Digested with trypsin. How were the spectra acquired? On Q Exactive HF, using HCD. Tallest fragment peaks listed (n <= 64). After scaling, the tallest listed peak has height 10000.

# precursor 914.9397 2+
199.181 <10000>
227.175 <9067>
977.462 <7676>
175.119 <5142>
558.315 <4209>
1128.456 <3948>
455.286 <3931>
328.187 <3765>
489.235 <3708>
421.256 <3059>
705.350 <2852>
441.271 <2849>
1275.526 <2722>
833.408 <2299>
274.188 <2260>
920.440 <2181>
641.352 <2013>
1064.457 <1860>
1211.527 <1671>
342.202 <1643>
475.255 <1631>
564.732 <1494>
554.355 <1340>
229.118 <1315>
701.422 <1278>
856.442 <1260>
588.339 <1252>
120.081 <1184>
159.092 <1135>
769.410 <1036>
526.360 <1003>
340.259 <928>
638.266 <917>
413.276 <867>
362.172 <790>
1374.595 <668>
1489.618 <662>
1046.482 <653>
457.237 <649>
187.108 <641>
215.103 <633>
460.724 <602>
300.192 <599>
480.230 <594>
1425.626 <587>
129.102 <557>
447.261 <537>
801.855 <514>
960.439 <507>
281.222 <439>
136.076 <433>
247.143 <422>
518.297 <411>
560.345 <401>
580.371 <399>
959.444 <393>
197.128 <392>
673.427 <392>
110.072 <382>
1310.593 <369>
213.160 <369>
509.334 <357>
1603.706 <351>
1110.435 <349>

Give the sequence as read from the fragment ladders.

Charge 2+ and m/z 914.9397 put the neutral mass of the precursor at 1827.865 Da.

The y ladder begins at 19.018 (water plus a proton) and is read from the C-terminus:
y1 175.119: +156.101 = R
y2 274.188: +99.069 = V
y3 421.256: +147.068 = F
y4 558.315: +137.059 = H
y5 705.350: +147.035 = M(+15.99)
y6 833.408: +128.058 = Q
y7 920.440: +87.032 = S
y8 977.462: +57.022 = G
y9 1128.456: +150.994 = C(+47.98)
y10 1275.526: +147.070 = F
y11 1374.595: +99.069 = V
y12 1489.618: +115.023 = D
Difference between MH+ and the last y ion: 339.25 = residues left unassigned

b-ion series, N-terminus onward, starting at 1.007 (a proton):
b2 227.175: +226.168 = a gap consistent with L/I + L/I
b3 340.259: +113.084 = L/I
b4 455.286: +115.027 = D
b5 554.355: +99.069 = V
b6 701.422: +147.067 = F

From these steps alone: <gap 226.168>LDVFC[Trioxidation]GSQM[Oxidation]HFVR. L is written for L/I.

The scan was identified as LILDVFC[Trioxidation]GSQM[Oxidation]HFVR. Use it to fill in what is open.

The gap of 226.168 is LI, calculated 226.168.
Whole peptide: calculated 1827.865 Da, measured 1827.865.

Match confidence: strong, 90%
Fragment assignments: a2 199.181 | b2 227.175 | y8 977.462 | y1 175.119 | y4 558.315 | y9 1128.456 | b4 455.286 | int LDV 328.187 | y8²⁺ 489.235 | y3 421.256 | y5 705.350 | int ILDV 441.271 | y10 1275.526 | y6 833.408 | y2 274.188 | y7 920.440 | y5-CH4SO 641.352 | y9-CH4SO 1064.457 | y10-CH4SO 1211.527 | int ILD 342.202 | int LDVF 475.255 | y9²⁺ 564.732 | b5 554.355 | int LD 229.118 | b6 701.422 | y7-CH4SO 856.442 | F immonium 120.081 | y6-CH4SO 769.410 | a5 526.360 | b3 340.259 | y10²⁺ 638.266 | int DVF 362.172 | y11 1374.595 | y12 1489.618 | y8-CH4SO²⁺ 457.237 | int DV-CO 187.108 | int DV 215.103 | y7²⁺ 460.724 | y8-H2O²⁺ 480.230 | y12-CH4SO 1425.626 | y13²⁺ 801.855 | y8-NH3 960.439 | int VF 247.143 | y8-H2O 959.444 | a6 673.427 | H immonium 110.072 | y11-CH4SO 1310.593